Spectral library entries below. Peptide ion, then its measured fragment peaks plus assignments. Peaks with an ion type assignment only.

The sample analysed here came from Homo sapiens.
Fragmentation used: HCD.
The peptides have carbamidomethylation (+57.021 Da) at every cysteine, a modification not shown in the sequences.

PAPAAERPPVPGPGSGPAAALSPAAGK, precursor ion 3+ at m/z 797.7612
-----
129.10 13 "y1-18"
141.10 50 "a2"
147.11 11 "y1"
169.10 59 "b2"
204.13 23 "y2"
240.13 18 "APA internal"
275.17 14 "y3"
337.18 5 "b4"
443.26 48 "y5"
477.28 20 "y11^2"
525.28 14 "PAAER internal"
530.29 24 "y6"
626.34 30 "y15^2"
643.38 19 "y7"
694.36 5 "y17-18^2"
703.38 100 "y17^2"
714.41 28 "y8"
719.87 15 "b16^2"
741.73 57 "y25^3"
785.45 18 "y9"
849.97 19 "y20^2"
928.01 13 "y21^2"
953.54 34 "y11"
958.54 13 "a10"
986.55 29 "b10"
992.53 13 "y22^2"
1010.56 21 "y12"
1028.05 40 "y23^2"
1063.58 24 "y24^2"
1097.59 5 "y13"
1103.59 5 "y25-17^2"
1112.10 83 "y25^2"
1405.73 14 "y17"
-----
Posterior probability: 99%

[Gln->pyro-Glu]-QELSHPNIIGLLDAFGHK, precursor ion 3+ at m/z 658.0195
-----
110.07 25 "Imm-H"
120.08 19 "Imm-F"
129.10 14 "y1-18"
199.18 100 "II-28 internal"
212.10 13 "PN internal"
227.18 39 "II internal"
284.17 14 "y2"
325.19 11 "PNI internal"
341.19 23 "y3"
394.21 16 "y7^2"
451.73 16 "b8^2"
488.26 22 "y4"
559.31 43 "y5"
578.27 17 "b5"
674.33 88 "y6"
697.90 16 "y13^2"
787.41 62 "y7"
789.35 32 "b7"
866.49 16 "y16^2"
900.51 13 "y8"
902.44 56 "b8"
931.01 15 "y17^2"
957.52 93 "y9"
986.53 16 "precursor^2"
1070.60 20 "y10"
1072.55 34 "b10"
1185.65 15 "b11"
1394.79 15 "y13"
-----
Posterior probability: 99%

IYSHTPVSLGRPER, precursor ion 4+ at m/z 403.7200
-----
110.07 45 "Imm-H"
136.08 50 "Imm-Y"
169.13 23 "PV-28 internal"
175.12 37 "y1"
197.10 7 "SH-28 internal"
197.13 7 "PV internal"
207.09 7 "SH-18 internal"
225.10 43 "SH internal"
239.11 16 "HT internal"
249.16 15 "a2"
284.16 5 "PVS internal"
308.13 4 "SHT-18 internal"
326.14 8 "SHT internal"
370.15 6 "YSH-18 internal"
384.19 4 "y3-17"
388.16 5 "YSH internal"
401.21 19 "y3"
407.73 27 "y7^2"
457.26 15 "y8^2"
496.79 4 "y9-18^2"
497.28 7 "y9-17^2"
505.79 100 "y9^2"
547.31 10 "y10-18^2"
547.81 11 "y10-18^2 isotope"
556.31 31 "y10^2"
556.82 31 "y10^2 isotope"
597.31 16 "y5-17"
615.84 6 "y11-18^2"
616.34 8 "y11-18^2 isotope"
624.84 4 "y11^2"
625.34 5 "y11^2 isotope"
710.40 5 "y6-17"
797.43 19 "y7-17"
814.45 5 "y7"
896.50 5 "y8-17"
-----
Posterior probability: 99%

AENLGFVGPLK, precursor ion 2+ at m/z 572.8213
-----
84.04 3 "Imm-E-18"
84.08 4 "Imm-K-17"
86.10 13 "Imm-L/I"
87.06 25 "Imm-N"
102.06 18 "Imm-E"
120.08 28 "Imm-F"
127.09 2 "GP-28 internal"
129.10 8 "y1-18"
130.09 5 "y1-17"
147.11 13 "y1"
155.08 17 "GP internal"
173.09 64 "a2"
183.15 3 "PL-28 internal"
200.14 28 "NL-28 internal"
201.09 66 "b2"
211.14 1 "PL internal"
226.08 3 "EN-18 internal"
228.13 10 "NL internal"
244.09 8 "EN internal"
260.20 2 "y2"
268.17 4 "GPL internal"
285.16 3 "NLG internal"
287.14 3 "a3"
297.12 3 "b3-18"
315.13 47 "b3"
339.24 5 "y3-18"
357.25 20 "y3"
367.23 2 "VGPL internal"
396.26 3 "y4-18"
400.22 9 "a4"
414.27 56 "y4"
428.21 4 "b4"
513.34 28 "y5"
564.31 2 "precursor-17^2"
660.41 17 "y6"
717.43 100 "y7"
830.51 24 "y8"
927.53 9 "y9-17"
944.56 37 "y9"
1056.58 3 "y10-17"
-----
Posterior probability: 99%

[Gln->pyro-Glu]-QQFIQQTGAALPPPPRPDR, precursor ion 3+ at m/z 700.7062
-----
120.08 60 "Imm-F"
129.07 7 "GA internal"
175.12 69 "y1"
200.10 5 "GAA internal"
212.10 5 "a2"
222.09 7 "b2-18"
230.11 6 "QT internal"
240.10 47 "b2"
242.15 21 "IQ internal"
313.19 7 "GAAL internal"
359.17 24 "a3"
360.20 12 "y6-18^2"
387.17 100 "b3"
408.73 16 "y7-18^2"
417.73 30 "y7^2"
457.25 75 "y8-18^2"
466.26 68 "y8^2"
472.26 25 "a4"
500.25 29 "b4"
563.29 13 "PPRPD internal"
622.35 29 "y12^2"
672.87 22 "y13^2"
719.39 14 "y6-18"
720.38 6 "y6-17"
727.90 8 "y14-18^2"
728.39 26 "y14-17^2"
736.90 20 "y14^2"
791.93 7 "y15-18^2"
792.42 34 "y15-17^2"
800.93 18 "y15^2"
816.44 13 "y7-18"
857.46 13 "b16^2"
913.50 21 "y8-18"
931.51 19 "y8"
-----
Posterior probability: 99%

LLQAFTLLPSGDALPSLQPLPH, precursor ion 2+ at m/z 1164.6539
-----
101.07 6 "Imm-Q"
199.18 4 "a2"
200.10 5 "QA internal"
227.18 3 "b2"
235.12 3 "y2-18"
242.15 4 "LQ internal"
253.13 15 "y2"
310.21 4 "TLL-18 internal"
328.23 4 "TLL internal"
355.23 15 "b3"
426.27 13 "b4"
463.27 10 "y4"
475.29 3 "FTLL internal"
573.34 6 "b5"
574.31 5 "y5-17"
591.34 5 "y5"
656.38 12 "b6-18"
674.39 14 "b6"
769.46 14 "b7-18"
787.47 11 "b7"
888.49 23 "y8"
900.57 5 "b8"
1428.75 100 "y14"
1541.83 20 "y15"
1654.91 8 "y16"
1755.96 10 "y17"
-----
Posterior probability: 99%